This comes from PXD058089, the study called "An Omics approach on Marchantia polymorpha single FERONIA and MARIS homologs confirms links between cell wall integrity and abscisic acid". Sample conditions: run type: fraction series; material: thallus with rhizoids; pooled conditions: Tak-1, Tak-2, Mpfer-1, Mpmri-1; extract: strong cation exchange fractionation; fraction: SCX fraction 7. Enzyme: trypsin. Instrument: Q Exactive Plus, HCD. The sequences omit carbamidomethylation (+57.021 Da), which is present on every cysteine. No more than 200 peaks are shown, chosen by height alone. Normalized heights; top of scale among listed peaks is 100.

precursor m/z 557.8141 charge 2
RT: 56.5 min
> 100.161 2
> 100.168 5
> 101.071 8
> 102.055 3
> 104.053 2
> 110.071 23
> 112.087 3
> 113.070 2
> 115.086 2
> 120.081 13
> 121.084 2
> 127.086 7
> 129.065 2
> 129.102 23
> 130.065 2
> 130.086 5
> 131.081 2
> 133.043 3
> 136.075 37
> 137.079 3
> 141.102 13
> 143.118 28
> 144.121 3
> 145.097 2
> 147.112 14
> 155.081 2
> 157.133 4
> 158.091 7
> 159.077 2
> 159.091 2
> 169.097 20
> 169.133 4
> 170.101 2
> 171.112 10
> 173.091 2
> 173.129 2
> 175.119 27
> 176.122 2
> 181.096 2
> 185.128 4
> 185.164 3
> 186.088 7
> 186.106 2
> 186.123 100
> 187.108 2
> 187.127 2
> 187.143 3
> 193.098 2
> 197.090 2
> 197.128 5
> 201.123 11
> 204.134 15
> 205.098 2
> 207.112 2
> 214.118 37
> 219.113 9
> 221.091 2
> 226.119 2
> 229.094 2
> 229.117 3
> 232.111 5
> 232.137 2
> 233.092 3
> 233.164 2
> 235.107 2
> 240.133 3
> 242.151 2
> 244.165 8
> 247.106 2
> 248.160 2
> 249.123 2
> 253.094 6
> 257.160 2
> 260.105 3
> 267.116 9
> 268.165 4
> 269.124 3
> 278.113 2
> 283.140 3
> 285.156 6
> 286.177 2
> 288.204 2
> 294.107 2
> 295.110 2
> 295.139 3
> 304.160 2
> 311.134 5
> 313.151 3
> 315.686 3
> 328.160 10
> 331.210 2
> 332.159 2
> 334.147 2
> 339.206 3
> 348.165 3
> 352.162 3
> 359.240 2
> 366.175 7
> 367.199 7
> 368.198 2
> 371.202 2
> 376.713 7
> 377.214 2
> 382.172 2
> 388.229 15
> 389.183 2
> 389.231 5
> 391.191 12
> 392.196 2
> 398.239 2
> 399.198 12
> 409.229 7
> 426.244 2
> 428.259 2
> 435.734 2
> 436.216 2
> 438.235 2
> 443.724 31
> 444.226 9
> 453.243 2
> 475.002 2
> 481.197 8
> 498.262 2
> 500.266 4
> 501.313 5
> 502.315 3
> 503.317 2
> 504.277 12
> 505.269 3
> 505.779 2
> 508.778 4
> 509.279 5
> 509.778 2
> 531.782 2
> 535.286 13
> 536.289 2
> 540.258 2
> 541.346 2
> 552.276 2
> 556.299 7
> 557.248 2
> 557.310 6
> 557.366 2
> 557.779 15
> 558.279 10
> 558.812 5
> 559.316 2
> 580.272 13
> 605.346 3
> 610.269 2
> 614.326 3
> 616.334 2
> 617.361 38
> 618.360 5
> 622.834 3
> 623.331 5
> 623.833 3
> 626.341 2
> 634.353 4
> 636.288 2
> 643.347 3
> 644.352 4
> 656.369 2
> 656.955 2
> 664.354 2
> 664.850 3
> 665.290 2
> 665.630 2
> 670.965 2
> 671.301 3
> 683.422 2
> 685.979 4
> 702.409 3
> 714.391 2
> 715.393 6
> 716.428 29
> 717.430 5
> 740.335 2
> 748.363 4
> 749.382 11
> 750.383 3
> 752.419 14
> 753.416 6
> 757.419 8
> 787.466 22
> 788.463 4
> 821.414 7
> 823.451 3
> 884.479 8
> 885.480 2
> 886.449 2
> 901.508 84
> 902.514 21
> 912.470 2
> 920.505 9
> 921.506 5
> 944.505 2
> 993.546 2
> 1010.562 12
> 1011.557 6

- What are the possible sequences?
  1. NVNAVLLSER (99%)

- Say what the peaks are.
  102.055 is immonium E, 112.087 is immonium R-NH3, 143.118 is internal-AV-CO, 144.121 is internal-AV-CO iso1, 158.091 is y1-NH3+, 171.112 is internal-AV, 173.129 is internal-LS-CO, 175.119 is y1+, 176.122 is y1+ iso1, 186.088 is internal-NA, 186.123 is a2+, 187.127 is a2+ iso1, 197.090 is b2-NH3+, 201.123 is internal-LS, 214.118 is b2+, 285.156 is internal-VNA, 304.160 is y2+, 311.134 is b3-NH3+, 328.160 is b3+, 371.202 is a4+, 382.172 is b4-NH3+, 391.191 is y3+, 392.196 is y3+ iso1, 398.239 is internal-NAVL, 399.198 is b4+, 498.262 is b5+, 504.277 is y4+, 617.361 is y5+, 618.360 is y5+ iso1, 716.428 is y6+, 717.430 is y6+ iso1, 787.466 is y7+, 788.463 is y7+ iso1, 884.479 is y8-NH3+, 885.480 is y8-NH3+ iso1, 901.508 is y8+, 902.514 is y8+ iso1